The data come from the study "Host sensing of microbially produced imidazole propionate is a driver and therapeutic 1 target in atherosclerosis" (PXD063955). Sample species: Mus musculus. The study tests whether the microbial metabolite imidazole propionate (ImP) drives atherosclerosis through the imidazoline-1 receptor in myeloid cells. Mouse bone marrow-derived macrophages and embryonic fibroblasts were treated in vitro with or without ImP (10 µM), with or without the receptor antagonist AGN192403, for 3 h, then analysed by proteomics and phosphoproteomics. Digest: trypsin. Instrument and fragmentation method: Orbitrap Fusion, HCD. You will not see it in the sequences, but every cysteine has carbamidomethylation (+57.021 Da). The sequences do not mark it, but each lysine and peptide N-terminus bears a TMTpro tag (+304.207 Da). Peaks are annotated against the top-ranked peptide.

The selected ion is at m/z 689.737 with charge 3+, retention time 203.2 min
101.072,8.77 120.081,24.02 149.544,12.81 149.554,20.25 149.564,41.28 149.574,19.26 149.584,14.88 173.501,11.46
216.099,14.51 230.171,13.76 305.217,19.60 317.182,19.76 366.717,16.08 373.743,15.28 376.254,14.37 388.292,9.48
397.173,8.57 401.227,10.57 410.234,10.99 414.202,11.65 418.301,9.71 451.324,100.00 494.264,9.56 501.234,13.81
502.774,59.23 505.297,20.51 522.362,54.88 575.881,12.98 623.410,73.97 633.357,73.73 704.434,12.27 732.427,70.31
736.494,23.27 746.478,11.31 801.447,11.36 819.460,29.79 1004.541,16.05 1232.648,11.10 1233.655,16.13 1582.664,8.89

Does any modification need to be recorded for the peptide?
Yes. Modification(s): deamidation on Q2.

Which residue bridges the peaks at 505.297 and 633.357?
Gap of 128.060 observed, consistent with residue mass 128.059 for glutamine (Q).

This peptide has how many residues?
A total of 14 residues.

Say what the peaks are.
451.324 (y1 +K); 522.362 (y2 +A); 623.410 (y3 +T); 736.494 (y4 +L); 376.254 (b1 +A); 505.297 (b2 +Q[Deamidated]); 633.357 (b3 +Q); 732.427 (b4 +V); 819.460 (b5 +S); 1004.541 (b7 +QG); 1232.648 (b9 +LD); 801.447 (b5-H2O); 704.434 (a4); 216.099 (internal SQ); 414.202 (internal QGLD); 101.072 (immonium Q); 305.217 (cleaved tag); 1233.655 (b9 iso1)

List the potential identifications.
1. AQ[Deamidated]QVSQGLDVLTAK (confidence 0.98)

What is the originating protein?
Vinculin (Vcl, Q64727), residues 353 to 366.

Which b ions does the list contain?
b1, b2, b3, b4, b5, b7 and b9.

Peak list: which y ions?
y1, y2, y3 and y4.

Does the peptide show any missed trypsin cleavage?
No missed sites.